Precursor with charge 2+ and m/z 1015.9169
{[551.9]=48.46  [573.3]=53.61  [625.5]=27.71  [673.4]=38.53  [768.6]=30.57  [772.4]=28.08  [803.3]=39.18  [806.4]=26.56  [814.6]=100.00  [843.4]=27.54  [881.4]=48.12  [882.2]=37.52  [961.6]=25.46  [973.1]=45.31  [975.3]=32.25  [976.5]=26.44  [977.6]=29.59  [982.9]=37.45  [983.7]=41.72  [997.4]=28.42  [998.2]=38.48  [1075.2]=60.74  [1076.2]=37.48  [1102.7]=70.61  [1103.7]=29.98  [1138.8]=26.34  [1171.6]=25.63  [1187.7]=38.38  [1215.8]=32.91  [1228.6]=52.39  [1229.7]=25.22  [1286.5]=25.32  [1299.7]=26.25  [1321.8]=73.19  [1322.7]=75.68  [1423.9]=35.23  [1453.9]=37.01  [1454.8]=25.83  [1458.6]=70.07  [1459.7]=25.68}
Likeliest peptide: C[Carbamidomethyl]AGDPC[Carbamidomethyl]AAGPC[Carbamidomethyl]AAAQPDWR
Conf.: 0.90
PTMs: carbamidomethylation on C1, carbamidomethylation on C6 and carbamidomethylation on C11
Calculated monoisotopic mass: 2029.8193 Da
Mass error: -0.0 ppm
Backbone bonds with an ion: 7 of 18
Measured neutral mass: 2029.819 Da
Order taken from the database: C1-D4, P5-A7, P10-A12, A14-Q15, P16-R19
Explained peaks: 573.3 [y4], 772.4 [y6], 843.4 [y7], 1171.6 [y10], 1228.6 [y11], 1299.7 [y12], 814.6 [y15^2+], 803.3 [b8], 1458.6 [b15], 1229.7 [y11 isotope], 1459.7 [b15 isotope]

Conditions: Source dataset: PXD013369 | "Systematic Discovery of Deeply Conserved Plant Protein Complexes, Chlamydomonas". Origin (species): Chlamydomonas reinhardtii. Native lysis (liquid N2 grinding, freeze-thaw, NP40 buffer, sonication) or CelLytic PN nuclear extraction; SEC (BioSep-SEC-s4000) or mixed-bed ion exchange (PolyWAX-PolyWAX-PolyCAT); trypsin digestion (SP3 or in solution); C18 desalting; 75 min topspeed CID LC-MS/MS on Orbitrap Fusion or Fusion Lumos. Digested with trypsin. Low-resolution MS/MS; allow 0.5 m/z on fragment masses.